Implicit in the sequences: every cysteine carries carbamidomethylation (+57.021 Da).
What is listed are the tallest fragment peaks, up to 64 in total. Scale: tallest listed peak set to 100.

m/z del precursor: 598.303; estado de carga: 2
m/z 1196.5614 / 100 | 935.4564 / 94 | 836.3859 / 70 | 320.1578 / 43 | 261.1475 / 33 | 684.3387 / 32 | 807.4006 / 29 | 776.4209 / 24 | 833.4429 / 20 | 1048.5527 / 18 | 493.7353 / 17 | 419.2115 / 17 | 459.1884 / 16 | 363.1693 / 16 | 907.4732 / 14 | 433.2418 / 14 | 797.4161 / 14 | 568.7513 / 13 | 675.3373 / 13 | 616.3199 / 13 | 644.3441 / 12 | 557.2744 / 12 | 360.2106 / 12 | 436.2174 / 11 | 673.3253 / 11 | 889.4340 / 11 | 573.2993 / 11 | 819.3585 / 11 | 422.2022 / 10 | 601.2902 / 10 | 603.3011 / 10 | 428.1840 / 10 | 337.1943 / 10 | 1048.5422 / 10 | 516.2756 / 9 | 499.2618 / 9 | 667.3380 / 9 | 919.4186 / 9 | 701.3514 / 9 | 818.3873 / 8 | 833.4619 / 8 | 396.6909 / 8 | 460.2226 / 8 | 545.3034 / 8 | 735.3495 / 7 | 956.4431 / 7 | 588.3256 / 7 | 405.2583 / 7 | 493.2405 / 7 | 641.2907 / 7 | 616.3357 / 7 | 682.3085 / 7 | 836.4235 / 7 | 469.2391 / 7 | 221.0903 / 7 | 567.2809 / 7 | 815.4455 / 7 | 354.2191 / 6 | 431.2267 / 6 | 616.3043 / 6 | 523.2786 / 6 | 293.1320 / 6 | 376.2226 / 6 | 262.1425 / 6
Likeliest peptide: AYQGPVGYVIE
Estimated confidence: very high, 99%
Share of listed intensity explained: 41%
Bonds covered: 7 of 10
Fragment matches: [(261.1475, "y2 +IE"), (360.2106, "y3 +V"), (523.2786, "y4 +Y"), (776.4209, "y7 +PVG"), (833.4429, "y8 +G"), (363.1693, "b3 +AYQ"), (616.3043, "b6 +GPV"), (673.3253, "b7 +G"), (836.3859, "b8 +Y"), (935.4564, "b9 +V"), (1048.5422, "b10 +I"), (815.4455, "y8-H2O"), (818.3873, "b8-H2O"), (819.3585, "b8-NH3"), (320.1578, "internal-VGY"), (376.2226, "internal-YVI"), (433.2418, "internal-GYVI"), (516.2756, "internal-PVGYV")]

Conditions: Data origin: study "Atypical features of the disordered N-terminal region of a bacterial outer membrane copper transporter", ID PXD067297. Source species: Caulobacter vibrioides NA1000. Periplasmic/OM extraction with Zwittergent, FASP digestion with trypsin or trypsin/Glu-C, nanoElute C18 column, timsTOF Pro PASEF, Mascot search. Sample details: strain: NA1000; medium: PYE. For digestion, trypsin was used. Acquisition instrument: timsTOF Pro.